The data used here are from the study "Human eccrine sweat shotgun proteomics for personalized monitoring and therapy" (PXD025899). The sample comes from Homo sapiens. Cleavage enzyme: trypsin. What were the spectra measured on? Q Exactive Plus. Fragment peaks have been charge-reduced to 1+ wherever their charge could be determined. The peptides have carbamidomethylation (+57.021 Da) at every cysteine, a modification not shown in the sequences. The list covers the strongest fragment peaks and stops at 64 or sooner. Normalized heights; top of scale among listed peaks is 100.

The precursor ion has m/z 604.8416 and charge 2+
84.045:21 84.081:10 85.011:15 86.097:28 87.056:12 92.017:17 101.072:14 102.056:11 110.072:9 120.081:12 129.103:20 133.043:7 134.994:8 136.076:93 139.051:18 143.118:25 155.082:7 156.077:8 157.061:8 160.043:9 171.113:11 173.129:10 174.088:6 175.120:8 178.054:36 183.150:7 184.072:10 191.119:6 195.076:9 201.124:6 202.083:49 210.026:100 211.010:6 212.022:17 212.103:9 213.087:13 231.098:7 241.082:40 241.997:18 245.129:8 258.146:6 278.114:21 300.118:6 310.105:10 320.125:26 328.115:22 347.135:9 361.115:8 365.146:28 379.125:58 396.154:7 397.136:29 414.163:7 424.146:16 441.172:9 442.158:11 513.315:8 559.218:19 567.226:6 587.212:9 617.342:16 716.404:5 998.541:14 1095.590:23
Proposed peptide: IPGGPAVANSVAR
Reliability: 90%
Runners-up: none found
Modified residues: none | Calculated mass: 1207.6673 Da | Share of listed intensity explained: 10% | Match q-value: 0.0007 | Taxon: Homo sapiens | Order not shown by the fragments: G3-A6, A8-A12
Fragment ions: immonium L/I 86.097, immonium N 87.056, y1+ 175.120, a2+ 183.150, y6+ 617.342, y7+ 716.404, y11+ 998.541, y12+ 1095.590